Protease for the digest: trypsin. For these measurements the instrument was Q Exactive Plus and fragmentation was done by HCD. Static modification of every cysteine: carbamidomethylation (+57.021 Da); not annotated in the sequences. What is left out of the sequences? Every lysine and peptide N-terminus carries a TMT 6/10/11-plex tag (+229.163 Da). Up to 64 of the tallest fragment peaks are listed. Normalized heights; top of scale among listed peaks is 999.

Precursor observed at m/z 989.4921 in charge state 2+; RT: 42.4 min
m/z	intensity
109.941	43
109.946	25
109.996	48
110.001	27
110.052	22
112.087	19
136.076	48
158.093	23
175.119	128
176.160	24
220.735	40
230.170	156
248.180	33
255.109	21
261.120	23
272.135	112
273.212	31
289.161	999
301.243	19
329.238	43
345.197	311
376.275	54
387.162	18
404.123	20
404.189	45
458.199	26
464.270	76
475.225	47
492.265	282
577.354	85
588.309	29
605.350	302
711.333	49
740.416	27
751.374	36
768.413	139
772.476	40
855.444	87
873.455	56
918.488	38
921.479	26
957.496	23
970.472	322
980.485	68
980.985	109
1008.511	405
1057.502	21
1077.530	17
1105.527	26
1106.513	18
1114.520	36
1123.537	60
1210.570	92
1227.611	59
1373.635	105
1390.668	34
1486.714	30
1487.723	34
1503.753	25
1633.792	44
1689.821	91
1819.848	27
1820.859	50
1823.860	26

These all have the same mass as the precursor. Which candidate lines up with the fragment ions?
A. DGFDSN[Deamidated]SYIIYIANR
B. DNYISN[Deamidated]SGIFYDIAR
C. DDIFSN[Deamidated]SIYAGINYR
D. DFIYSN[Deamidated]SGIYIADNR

Best fit: D
b and y ions with a match: 5 for A, 3 for B, 3 for C and 25 for D.

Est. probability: 0.99
Peak labels:
112.087 R-17 immonium
136.076 Y immonium
158.093 y1-17
175.119 y1
230.170 whole tag
272.135 y2-17
289.161 y2
345.197 b1
387.162 y3-17
404.189 y3
458.199 y4-17
464.270 a2
475.225 y4
492.265 b2
577.354 a3
588.309 y5
605.350 b3
740.416 a4
751.374 y6
768.413 b4
855.444 b5
921.479 y8
970.472 b6
980.485 parent-18^2
980.985 parent-17^2
1008.511 y9
1057.502 b7
1105.527 y10-18
1106.513 y10-17
1114.520 b8
1123.537 y10
1210.570 y11
1227.611 b9
1373.635 y12
1390.668 b10
1486.714 y13
1487.723 y13+i
1503.753 b11
1633.792 y14
1689.821 b13